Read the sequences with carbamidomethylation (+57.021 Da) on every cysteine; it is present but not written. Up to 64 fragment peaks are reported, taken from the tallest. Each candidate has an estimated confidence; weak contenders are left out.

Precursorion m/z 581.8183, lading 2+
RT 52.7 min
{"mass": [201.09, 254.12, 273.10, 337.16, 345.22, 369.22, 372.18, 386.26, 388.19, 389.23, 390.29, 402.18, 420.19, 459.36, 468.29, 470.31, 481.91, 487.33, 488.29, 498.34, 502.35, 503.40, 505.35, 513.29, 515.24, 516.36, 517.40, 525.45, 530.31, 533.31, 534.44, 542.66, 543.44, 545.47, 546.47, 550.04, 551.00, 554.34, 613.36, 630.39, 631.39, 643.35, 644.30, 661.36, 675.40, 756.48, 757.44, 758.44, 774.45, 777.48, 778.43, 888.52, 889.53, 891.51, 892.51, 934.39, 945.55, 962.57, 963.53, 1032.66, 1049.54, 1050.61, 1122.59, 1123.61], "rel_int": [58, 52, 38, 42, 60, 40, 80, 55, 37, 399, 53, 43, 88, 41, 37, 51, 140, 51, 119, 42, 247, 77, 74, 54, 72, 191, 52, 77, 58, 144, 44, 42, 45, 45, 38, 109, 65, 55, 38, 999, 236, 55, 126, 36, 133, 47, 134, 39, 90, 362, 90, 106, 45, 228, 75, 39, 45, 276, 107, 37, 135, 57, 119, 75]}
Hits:
#1 ISANFGAINQK, probability 0.90
Mods: none
Elemental formula: C51H83N15O16
Monoisotopic mass: 1161.6142 Da
Precursor error: +6.7 ppm
Intensity explained: 76%
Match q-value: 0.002
Protein match: RAP domain-containing protein (mhp067, Q601Y4)
Protein positions: 1181-1191
Taxon: Mesomycoplasma hyopneumoniae
Precursor neutral mass: 1161.622 Da
Order taken from the database: G6-A7, Q10-K11
What each peak is: 201.09 [b2], 254.12 [b3-18], 369.22 [b4-17], 372.18 [y3-17], 386.26 [b4], 389.23 [y3], 390.29 [y3+i], 481.91 [y9(2+)], 502.35 [y4], 503.40 [y4+i], 505.35 [a5], 515.24 [b5-18], 516.36 [b5-17 or y10-18(2+)], 525.45 [y10(2+)], 533.31 [b5], 534.44 [b5+i], 613.36 [y6-17], 630.39 [y6], 631.39 [y6+i], 643.35 [b7-18], 644.30 [b7-17], 661.36 [b7], 756.48 [b8-18], 757.44 [b8-17], 758.44 [b8-17+i], 774.45 [b8], 777.48 [y7], 778.43 [y7+i], 888.52 [b9], 889.53 [b9+i], 891.51 [y8], 892.51 [y8+i], 945.55 [y9-17], 962.57 [y9], 963.53 [y9+i], 1049.54 [y10], 1050.61 [y10+i]

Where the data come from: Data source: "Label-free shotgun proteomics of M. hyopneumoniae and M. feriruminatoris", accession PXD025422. The study covers Mesomycoplasma hyopneumoniae 232 and Mycoplasma feriruminatoris. For digestion, trypsin was used. Measured on LTQ Orbitrap Velos (CID). Fragment m/z values are accurate only to about 0.5.